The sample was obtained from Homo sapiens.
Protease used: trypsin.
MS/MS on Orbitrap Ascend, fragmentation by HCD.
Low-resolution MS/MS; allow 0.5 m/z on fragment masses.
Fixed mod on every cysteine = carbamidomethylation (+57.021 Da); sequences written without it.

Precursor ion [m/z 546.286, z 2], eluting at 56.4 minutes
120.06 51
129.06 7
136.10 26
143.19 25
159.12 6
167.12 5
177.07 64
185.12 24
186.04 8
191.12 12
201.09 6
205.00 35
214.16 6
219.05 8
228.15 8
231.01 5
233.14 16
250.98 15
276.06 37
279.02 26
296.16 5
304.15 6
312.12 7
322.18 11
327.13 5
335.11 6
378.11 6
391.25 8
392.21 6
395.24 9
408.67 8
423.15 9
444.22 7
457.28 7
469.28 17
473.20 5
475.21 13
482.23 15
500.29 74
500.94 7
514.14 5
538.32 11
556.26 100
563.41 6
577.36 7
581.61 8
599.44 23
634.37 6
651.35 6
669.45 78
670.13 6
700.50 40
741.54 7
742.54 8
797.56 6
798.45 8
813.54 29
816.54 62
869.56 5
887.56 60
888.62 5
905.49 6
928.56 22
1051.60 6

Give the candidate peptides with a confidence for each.
GFAFISFHR[+10.0083] (confident, 99%)

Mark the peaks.
120.06: Imm-F, 167.12: y1-H2O, 177.07: a2, 185.12: y1, 205.00: b2, 276.06: b3, 279.02: y4²⁺, 304.15: y2-H2O, 322.18: y2, 395.24: a4, 408.67: y6²⁺, 423.15: b4, 444.22: y7²⁺, 469.28: y3, 556.26: y4, 651.35: y5-H2O, 669.45: y5, 798.45: y6-H2O, 816.54: y6, 869.56: y7-H2O, 887.56: y7, 888.62: y7 iso1

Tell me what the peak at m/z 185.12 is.
The ion observed at m/z 185.12 is y1. It represents the last residue (R), charge 1+.

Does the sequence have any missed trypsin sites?
The peptide contains none.